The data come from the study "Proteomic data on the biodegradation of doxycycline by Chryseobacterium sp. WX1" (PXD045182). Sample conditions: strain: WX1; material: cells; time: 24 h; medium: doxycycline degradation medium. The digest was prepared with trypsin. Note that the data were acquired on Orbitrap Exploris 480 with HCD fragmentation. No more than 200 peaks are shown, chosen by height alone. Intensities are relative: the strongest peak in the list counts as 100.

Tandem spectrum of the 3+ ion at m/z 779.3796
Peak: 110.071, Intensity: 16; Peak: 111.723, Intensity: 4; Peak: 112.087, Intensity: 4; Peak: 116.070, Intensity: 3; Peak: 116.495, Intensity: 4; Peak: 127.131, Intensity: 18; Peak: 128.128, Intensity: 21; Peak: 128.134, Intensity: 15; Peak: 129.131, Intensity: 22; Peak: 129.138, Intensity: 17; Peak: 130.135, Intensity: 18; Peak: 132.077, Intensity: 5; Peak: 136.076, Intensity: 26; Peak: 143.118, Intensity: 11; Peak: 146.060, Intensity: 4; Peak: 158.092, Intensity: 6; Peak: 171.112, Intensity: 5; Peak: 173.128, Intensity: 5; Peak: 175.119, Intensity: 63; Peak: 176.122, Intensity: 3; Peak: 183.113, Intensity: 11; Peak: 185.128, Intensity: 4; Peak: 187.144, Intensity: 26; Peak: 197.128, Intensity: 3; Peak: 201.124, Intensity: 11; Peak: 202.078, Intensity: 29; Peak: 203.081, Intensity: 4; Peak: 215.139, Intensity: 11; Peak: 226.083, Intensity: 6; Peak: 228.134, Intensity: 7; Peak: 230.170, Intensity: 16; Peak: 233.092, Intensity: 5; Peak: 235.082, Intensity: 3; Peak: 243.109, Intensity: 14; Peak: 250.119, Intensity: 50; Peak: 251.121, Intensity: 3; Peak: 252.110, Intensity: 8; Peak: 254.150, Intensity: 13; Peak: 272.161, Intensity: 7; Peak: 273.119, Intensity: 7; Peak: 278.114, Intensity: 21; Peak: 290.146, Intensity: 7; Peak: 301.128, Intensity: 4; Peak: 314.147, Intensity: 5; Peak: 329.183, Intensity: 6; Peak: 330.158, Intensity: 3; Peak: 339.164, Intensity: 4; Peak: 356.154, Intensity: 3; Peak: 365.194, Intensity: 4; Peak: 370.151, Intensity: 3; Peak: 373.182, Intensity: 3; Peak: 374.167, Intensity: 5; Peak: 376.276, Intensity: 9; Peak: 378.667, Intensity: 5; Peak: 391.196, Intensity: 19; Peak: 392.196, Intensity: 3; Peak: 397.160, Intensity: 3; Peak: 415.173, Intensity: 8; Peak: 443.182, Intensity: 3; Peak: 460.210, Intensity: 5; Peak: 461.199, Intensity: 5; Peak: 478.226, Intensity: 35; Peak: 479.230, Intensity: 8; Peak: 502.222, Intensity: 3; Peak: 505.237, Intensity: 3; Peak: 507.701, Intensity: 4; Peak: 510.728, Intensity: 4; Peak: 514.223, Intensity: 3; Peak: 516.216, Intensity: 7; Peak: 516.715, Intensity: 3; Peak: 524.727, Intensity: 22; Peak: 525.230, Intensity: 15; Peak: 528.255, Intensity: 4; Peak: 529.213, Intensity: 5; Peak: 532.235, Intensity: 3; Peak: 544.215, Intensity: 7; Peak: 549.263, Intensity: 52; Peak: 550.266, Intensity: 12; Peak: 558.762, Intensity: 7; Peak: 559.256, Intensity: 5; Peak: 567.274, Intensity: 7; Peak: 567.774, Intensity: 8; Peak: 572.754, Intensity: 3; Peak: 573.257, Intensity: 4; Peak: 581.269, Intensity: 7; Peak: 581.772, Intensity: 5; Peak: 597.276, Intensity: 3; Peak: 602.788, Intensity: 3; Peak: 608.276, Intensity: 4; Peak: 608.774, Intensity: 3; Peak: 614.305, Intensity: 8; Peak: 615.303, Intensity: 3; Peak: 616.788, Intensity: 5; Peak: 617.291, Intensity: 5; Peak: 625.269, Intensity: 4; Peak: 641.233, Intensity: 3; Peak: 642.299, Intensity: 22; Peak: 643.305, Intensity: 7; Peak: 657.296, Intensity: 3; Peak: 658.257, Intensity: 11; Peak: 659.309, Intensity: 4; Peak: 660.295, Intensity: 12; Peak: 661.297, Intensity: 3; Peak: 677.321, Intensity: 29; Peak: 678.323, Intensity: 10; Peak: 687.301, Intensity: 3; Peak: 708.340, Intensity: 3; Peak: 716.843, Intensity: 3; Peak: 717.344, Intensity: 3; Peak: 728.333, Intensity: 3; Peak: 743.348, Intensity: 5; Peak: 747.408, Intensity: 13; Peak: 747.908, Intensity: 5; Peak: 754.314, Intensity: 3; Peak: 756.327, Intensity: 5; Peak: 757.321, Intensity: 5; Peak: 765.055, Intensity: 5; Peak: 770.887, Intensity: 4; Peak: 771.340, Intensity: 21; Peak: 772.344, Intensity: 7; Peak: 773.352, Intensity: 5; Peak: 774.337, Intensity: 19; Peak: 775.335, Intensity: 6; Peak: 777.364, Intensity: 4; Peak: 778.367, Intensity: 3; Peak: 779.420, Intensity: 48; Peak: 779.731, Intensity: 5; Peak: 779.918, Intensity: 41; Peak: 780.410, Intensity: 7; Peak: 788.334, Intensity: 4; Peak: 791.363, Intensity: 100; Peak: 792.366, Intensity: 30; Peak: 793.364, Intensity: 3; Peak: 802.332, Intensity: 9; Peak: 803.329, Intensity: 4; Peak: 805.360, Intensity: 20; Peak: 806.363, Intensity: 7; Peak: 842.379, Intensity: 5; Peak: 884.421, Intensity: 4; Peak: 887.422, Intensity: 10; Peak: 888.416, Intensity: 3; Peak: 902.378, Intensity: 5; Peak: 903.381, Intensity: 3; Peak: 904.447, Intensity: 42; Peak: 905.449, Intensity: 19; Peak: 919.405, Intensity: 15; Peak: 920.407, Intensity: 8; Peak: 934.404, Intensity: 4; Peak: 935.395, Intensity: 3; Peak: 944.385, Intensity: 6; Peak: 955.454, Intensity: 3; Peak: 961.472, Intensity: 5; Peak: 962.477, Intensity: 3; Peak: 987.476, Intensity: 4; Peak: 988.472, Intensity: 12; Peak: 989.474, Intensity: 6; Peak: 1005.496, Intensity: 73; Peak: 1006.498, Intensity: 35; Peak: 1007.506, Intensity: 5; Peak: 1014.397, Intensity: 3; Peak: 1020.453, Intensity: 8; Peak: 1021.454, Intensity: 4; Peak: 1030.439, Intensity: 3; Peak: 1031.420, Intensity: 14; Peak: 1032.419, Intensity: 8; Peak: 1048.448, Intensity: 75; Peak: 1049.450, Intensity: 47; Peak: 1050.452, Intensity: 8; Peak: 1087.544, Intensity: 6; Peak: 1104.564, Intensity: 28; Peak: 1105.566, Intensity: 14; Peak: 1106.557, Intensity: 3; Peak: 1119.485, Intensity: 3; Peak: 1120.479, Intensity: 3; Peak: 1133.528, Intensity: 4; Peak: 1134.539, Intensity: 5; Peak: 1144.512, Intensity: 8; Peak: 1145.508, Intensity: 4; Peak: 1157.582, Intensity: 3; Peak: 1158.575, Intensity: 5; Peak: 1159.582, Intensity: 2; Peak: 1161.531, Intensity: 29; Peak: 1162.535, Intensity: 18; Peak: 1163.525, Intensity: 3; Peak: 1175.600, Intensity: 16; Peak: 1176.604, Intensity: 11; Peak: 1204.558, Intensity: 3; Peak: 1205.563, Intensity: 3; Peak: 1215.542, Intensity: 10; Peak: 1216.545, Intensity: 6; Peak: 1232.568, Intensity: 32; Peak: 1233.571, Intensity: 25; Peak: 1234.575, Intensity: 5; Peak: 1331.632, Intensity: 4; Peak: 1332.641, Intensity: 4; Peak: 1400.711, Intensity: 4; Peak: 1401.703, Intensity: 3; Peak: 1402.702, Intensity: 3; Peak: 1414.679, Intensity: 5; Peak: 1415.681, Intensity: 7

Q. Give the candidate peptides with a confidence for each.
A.
1. NYINHYNELAVTLNQASTDR, 99%

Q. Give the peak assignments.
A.
mz,ion
175.119,y1
290.146,y2
478.226,y4
549.263,y5
677.321,y6
339.164,y6^2
791.363,y7
904.447,y8
1005.496,y9
1104.564,y10
1175.600,y11
278.114,b2
391.196,b3
505.237,b4
642.299,b5
805.360,b6
919.405,b7
460.210,b7^2
1048.448,b8
524.727,b8^2
1161.531,b9
581.269,b9^2
1232.568,b10
616.788,b10^2
1331.632,b11
716.843,b12^2
158.092,y1-17
273.119,y2-17
373.182,y3-18
461.199,y4-17
532.235,y5-17
659.309,y6-18
660.295,y6-17
330.158,y6-18^2
774.337,y7-17
887.422,y8-17
987.476,y9-18
988.472,y9-17
1087.544,y10-17
1157.582,y11-18
1158.575,y11-17
1400.711,y13-17
374.167,b3-17
625.269,b5-17
788.334,b6-17
902.378,b7-17
1030.439,b8-18
1031.420,b8-17
516.216,b8-17^2
1144.512,b9-17
572.754,b9-17^2
1215.542,b10-17
608.276,b10-17^2
1414.679,b12-18
708.340,b12-17^2
250.119,a2
614.305,a5
777.364,a6
1020.453,a8
143.118,internal AV-28
171.112,internal AV
173.128,internal VT-28
183.113,internal VT-18
185.128,internal LA
187.144,internal TL-28
197.128,internal TL-18
201.124,internal VT
215.139,internal TL
228.134,internal IN
243.109,internal NQ
252.110,internal NH
254.150,internal AVT-18
272.161,internal AVT
301.128,internal HY
314.147,internal NQA
329.183,internal TLN
365.194,internal INH
415.173,internal NHY
528.255,internal YINH
529.213,internal NHYN
544.215,internal HYNE
110.071,Imm-H
112.087,Imm-R-17
136.076,Imm-Y
127.131,reporter
128.128,reporter
128.134,reporter
129.131,reporter
129.138,reporter
130.135,reporter
176.122,y1 13C
251.121,a2 13C
392.196,b3 13C
479.230,y4 13C
516.715,b8-17^2 13C
525.230,b8^2 13C
550.266,y5 13C
573.257,b9-17^2 13C
581.772,b9^2 13C
608.774,b10-17^2 13C
615.303,a5 13C
617.291,b10^2 13C
643.305,b5 13C
661.297,y6-17 13C
678.323,y6 13C
717.344,b12^2 13C
775.335,y7-17 13C
778.367,a6 13C
792.366,y7 13C
793.364,y7 13C2
806.363,b6 13C
903.381,b7-17 13C
905.449,y8 13C
920.407,b7 13C
989.474,y9-17 13C
1006.498,y9 13C
1007.506,y9 13C2
1021.454,a8 13C
1032.419,b8-17 13C
1049.450,b8 13C
1050.452,b8 13C2
1105.566,y10 13C
1145.508,b9-17 13C
1159.582,y11-17 13C
1162.535,b9 13C
1176.604,y11 13C
1216.545,b10-17 13C
1233.571,b10 13C
1234.575,b10 13C2
1332.641,b11 13C
1415.681,b12-18 13C